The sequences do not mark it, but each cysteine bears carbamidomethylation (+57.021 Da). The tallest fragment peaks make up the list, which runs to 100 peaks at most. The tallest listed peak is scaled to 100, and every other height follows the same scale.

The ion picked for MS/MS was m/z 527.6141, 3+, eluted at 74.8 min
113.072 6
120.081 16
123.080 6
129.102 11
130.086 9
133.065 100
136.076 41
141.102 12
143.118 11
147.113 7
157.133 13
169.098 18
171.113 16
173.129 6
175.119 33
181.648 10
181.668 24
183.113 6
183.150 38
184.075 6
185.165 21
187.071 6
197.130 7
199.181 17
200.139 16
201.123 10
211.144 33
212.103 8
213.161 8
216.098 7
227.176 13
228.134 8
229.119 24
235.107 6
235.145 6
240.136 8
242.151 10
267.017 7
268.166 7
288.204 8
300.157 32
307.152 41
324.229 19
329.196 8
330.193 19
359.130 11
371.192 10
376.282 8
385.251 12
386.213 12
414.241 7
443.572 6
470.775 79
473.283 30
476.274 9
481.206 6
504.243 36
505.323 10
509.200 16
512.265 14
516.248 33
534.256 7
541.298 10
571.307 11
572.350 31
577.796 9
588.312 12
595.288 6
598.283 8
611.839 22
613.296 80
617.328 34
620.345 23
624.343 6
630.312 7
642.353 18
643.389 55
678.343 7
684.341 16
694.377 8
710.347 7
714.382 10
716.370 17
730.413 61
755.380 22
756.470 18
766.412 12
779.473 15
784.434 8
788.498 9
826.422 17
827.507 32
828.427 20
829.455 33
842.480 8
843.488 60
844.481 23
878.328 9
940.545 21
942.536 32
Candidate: VAAALDTLAAAPPEDR
Assignment confidence: very high
Chemical formula: C68H113N19O24 | Mass error: -0.1 ppm | Explained intensity: 18% | Bond coverage: 10 of 15 | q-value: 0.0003 | Source protein: Putative antitoxin VapB51 (vapB51, I6WXS6) | Residues: 44-59 | Observed mass: 1579.820 Da | Order not shown by the fragments: V1-A2, A4-D6, P13-D15
Peak identities:
613.296,y5+
307.152,y5++
175.119,y1+
516.248,y4+
755.380,y7+
642.353,b7+
826.422,y8+
684.341,y6+
171.113,b2+
512.265,y10-NH3++
143.118,a2+
541.298,b6+
242.151,b3+
595.288,y5-H2O+
624.343,b7-H2O+
Likely also present: IPILIGGGGEK, 2+, precursor 527.32. Ions: y1+ 147.113, b2+ 211.144, b3+ 324.229, y6+ 504.243, y7+ 617.328, y8+ 730.413, y10+ 940.545

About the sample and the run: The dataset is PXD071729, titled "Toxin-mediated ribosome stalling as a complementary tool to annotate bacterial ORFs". Organism: Mycobacterium tuberculosis H37Rv. Proteolytic enzyme: trypsin. For these measurements the instrument was Orbitrap Eclipse.